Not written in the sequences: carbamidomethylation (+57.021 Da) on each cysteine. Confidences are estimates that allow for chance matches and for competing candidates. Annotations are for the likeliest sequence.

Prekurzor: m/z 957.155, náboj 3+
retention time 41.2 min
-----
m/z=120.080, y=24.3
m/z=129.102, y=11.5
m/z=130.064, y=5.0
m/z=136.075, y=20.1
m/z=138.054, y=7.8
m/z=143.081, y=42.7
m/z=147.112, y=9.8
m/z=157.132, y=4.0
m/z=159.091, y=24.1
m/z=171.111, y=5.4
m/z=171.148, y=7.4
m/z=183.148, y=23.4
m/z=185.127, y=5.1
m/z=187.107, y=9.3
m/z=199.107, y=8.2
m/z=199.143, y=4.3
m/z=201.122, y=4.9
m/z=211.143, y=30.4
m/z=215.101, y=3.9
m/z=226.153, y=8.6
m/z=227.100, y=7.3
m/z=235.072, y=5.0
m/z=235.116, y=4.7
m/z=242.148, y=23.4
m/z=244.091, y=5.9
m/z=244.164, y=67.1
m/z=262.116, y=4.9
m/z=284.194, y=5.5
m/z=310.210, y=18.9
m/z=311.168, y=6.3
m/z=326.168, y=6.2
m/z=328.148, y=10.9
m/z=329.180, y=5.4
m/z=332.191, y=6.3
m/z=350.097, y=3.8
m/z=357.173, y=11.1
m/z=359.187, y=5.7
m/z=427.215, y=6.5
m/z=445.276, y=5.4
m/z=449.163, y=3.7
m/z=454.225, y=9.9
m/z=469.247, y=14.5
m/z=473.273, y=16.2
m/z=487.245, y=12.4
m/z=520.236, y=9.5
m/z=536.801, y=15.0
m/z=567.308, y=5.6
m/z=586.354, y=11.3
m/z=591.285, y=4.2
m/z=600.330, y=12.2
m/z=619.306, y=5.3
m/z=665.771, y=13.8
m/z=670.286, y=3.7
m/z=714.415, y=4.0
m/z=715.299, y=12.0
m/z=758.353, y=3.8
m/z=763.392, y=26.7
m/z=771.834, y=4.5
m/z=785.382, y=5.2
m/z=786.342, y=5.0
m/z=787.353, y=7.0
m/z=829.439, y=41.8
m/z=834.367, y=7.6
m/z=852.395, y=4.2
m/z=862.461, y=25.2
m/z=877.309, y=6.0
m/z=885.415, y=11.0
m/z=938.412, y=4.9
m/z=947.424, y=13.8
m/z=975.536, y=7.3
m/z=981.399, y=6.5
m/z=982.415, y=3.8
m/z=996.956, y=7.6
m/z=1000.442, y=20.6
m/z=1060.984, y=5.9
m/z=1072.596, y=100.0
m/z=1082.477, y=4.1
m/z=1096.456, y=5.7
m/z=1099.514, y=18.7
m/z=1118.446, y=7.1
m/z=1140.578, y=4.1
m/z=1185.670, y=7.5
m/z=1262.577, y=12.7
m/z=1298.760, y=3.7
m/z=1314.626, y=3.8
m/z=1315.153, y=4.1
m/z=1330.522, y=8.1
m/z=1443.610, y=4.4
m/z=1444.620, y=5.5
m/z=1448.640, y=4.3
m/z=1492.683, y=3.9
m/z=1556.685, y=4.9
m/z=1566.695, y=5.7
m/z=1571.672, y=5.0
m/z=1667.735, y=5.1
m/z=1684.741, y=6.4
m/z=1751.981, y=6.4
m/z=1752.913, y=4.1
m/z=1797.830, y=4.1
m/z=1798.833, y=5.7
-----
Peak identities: y9+ at 1072.596 | y2+ at 244.164 | b1+ at 143.081 | int(PL) at 211.143 | y6+ at 763.392 | y7+ at 862.461 | imm(F) at 120.080 | b2+ at 242.148 | int(PL-CO) at 183.148 | imm(Y) at 136.075 | int(PLV) at 310.210 | int(PLVY) at 473.273 | y9++ at 536.801 | y4+ at 487.245 | y5+ at 600.330 | y1-H2O+ at 129.102 | int(PLVYI) at 586.354 | int(LNE) at 357.173 | int(PLNE) at 454.225 | y1+ at 147.112 | int(YIQD) at 520.236 | int(VS) at 187.107 | y2-H2O+ at 226.153 | b14-NH3++ at 834.367 | y10+ at 1185.670 | y8+ at 975.536 | b9+ at 1118.446 | b8+ at 981.399 | y15+ at 1751.981 | b14+ at 1684.741 | b3-H2O+ at 311.168 | int(EN) at 244.091 | b15+ 13C at 1798.833 | y3+ at 359.187 | int(PLNEL) at 567.308 | b3+ at 329.180 | b14-NH3+ at 1667.735 | b13++ at 786.342 | int(SM[Oxidation]) at 235.072 | b13+ at 1571.672 | int(NF) at 262.116 | int(HP) at 235.116 | b15+ at 1797.830 | y12++ at 714.415 | int(SM[Oxidation]D) at 350.097 | y11+ at 1298.760
Possible identities:
1. [Carbamyl]-VVSM[Oxidation]DENFHPLNELIPLVYIQDPK	80%
Neutral mass: 2868.443 Da

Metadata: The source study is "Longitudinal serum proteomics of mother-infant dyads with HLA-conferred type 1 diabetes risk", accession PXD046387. Source organism: Homo sapiens. The sample: material: cord blood serum; clinical group: HLA-conferred type 1 diabetes risk; time: birth. For digestion, trypsin was used. Mass spectrometer: Q Exactive HF. Fragmentation method: HCD.